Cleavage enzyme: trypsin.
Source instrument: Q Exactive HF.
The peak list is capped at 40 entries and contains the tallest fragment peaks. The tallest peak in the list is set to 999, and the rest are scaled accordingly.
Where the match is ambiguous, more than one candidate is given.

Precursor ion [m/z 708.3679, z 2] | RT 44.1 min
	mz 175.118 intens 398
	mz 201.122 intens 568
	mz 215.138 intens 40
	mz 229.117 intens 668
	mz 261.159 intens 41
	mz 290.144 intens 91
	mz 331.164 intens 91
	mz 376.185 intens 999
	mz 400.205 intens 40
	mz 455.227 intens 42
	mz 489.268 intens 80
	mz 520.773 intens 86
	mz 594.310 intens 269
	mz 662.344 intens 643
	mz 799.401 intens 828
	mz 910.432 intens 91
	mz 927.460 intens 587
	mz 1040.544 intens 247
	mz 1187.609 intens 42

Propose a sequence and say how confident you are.
DLFIQHGLTTN(+0.98)R
Assignment confidence: confident, 98%

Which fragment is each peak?
m/z 175.118: y1
m/z 201.122: a2
m/z 215.138: int LT
m/z 229.117: b2
m/z 261.159: int LF
m/z 290.144: y2
m/z 376.185: b3
m/z 400.205: y7 2+
m/z 455.227: y8-H2O 2+
m/z 489.268: b4
m/z 520.773: y9 2+
m/z 594.310: y10 2+
m/z 662.344: y6
m/z 799.401: y7
m/z 910.432: y8-NH3
m/z 927.460: y8
m/z 1040.544: y9
m/z 1187.609: y10

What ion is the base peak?
The peak at m/z 376.185 belongs to b3, i.e. the first 3 residues (DLF), charge 1+.